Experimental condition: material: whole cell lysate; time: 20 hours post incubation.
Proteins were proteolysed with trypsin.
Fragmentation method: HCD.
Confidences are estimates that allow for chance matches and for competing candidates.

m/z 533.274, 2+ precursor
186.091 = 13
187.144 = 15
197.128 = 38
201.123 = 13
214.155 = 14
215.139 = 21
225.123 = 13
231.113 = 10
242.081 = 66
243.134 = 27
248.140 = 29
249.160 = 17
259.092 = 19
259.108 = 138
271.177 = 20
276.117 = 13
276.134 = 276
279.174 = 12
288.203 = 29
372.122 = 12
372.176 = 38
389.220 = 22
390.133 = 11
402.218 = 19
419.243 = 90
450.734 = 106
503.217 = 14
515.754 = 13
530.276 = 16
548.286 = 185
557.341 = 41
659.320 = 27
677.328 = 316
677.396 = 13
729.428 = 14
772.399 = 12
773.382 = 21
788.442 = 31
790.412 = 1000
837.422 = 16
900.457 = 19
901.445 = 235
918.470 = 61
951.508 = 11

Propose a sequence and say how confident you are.
FQLEEMLR (prob. 99%)

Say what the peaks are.
288.20: y2 | 419.24: y3 | 548.29: y4 | 677.33: y5 | 790.41: y6 | 918.47: y7 | 276.13: b2 | 389.22: b3 | 271.18: y2-NH3 | 402.22: y3-NH3 | 530.28: y4-H2O | 659.32: y5-H2O | 772.40: y6-H2O | 773.38: y6-NH3 | 900.46: y7-H2O | 901.45: y7-NH3 | 450.73: y7-H2O++ | 259.11: b2-NH3 | 248.14: a2 | 215.14: internal-LE-CO | 225.12: internal-LE-H2O | 243.13: internal-LE | 259.09: internal-EE | 372.12: internal-EEM-H2O | 372.18: internal-LEE | 390.13: internal-EEM | 503.22: internal-LEEM

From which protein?
Small ribosomal subunit protein uS2 (rpsB, Q8KBK6), residues 5 to 12.